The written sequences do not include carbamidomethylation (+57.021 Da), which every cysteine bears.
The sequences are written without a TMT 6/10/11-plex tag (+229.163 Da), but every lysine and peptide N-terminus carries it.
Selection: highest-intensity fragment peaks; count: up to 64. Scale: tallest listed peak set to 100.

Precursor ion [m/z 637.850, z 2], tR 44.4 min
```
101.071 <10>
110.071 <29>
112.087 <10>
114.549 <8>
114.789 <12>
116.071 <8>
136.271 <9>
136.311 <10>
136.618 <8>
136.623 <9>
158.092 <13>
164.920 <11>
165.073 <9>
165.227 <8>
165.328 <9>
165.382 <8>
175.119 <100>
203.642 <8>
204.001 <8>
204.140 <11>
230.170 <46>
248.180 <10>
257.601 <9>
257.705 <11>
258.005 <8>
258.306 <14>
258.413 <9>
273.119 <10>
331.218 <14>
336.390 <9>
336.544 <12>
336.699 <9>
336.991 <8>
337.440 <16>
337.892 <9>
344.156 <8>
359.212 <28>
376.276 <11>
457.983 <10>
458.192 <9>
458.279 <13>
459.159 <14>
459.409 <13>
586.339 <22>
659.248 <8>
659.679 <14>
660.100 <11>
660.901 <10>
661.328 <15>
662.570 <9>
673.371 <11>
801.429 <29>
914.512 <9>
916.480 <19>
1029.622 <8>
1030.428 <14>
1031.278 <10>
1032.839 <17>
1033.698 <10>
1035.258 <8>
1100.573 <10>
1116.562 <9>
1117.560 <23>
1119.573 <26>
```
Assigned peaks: {"175.119": "y1 +R", "916.480": "y8", "359.212": "b1 +E", "458.279": "b2 +V", "586.339": "b3 +Q", "673.371": "b4 +S", "801.429": "b5 +Q", "914.512": "b6 +L", "1100.573": "b8 +AD", "158.092": "y1-NH3", "273.119": "y2-NH3", "344.156": "y3-NH3", "331.218": "a1", "101.071": "imm(Q)", "112.087": "imm(R-NH3)", "230.170": "intact tag"}
Proposed peptides:
- EVQSQLADR [99%]
PTMs: only the fixed ones
Theoretical neutral mass: 1273.6829 Da
Explained intensity: 39%
Source protein: Protein CIP2A (Cip2a, Q8BWY9)
Residues: 791-799
Species: Mus musculus
Measured neutral mass: 1273.685 Da

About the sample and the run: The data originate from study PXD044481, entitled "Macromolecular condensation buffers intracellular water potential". Taxonomy: Mus musculus. Recorded for this sample: material: primary lung fibroblasts; tmt channels: control, hypoosmotic, hyperosmotic, low temperature, high temperature (duplicates) mixed in one run. Enzyme used for proteolysis: trypsin. Mass spectrometer Q Exactive, fragmentation HCD.